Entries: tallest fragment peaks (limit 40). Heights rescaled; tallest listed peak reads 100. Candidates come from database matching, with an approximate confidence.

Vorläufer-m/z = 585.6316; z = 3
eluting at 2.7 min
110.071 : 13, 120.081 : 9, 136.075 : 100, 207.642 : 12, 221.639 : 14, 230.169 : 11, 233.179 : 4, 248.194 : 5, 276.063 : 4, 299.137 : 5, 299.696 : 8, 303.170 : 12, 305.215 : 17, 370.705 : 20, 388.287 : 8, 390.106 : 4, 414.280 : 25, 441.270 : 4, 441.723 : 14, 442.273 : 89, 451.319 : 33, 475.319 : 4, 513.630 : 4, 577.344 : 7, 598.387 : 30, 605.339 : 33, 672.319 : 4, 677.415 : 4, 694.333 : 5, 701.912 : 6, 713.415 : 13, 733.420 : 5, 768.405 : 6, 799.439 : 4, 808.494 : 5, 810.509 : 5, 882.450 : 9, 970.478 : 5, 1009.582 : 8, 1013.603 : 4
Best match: (+304.21)-HYYNC(+57.02)DFK(+304.21)
Certainty: firm
Modifications: a TMTpro tag on the N-terminus, carbamidomethylation on C5 and a TMTpro tag on K8 | Chemical formula: C68[13C]14H117N15[15N]4O21S | Calculated monoisotopic mass: 1753.8743 Da | Precursor error: -0.8 ppm | Intensity explained: 78% | Backbone bonds with an ion: 7 of 7
Peaks accounted for:
* 136.075 = imm. Y
* 442.273 = b1
* 451.319 = y1
* 605.339 = b2
* 598.387 = y2
* 414.280 = a1
* 305.215 = intact tag
* 441.723 = b4²⁺
* 221.639 = b1²⁺
* 713.415 = y3
* 110.071 = imm. H
* 303.170 = b2²⁺
* 882.450 = b4
* 120.081 = imm. F
* 299.696 = y2²⁺
* 577.344 = a2
* 768.405 = b3
* 970.478 = y5-NH3
* 390.106 = NC(+57.02)D internal
* 276.063 = C(+57.02)D internal

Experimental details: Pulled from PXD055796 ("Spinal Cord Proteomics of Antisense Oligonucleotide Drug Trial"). Taxonomy: Homo sapiens. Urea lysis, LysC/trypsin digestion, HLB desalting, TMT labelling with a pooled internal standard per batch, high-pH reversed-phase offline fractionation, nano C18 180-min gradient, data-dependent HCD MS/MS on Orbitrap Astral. Proteolysis: trypsin. Instrument: Orbitrap Astral, HCD.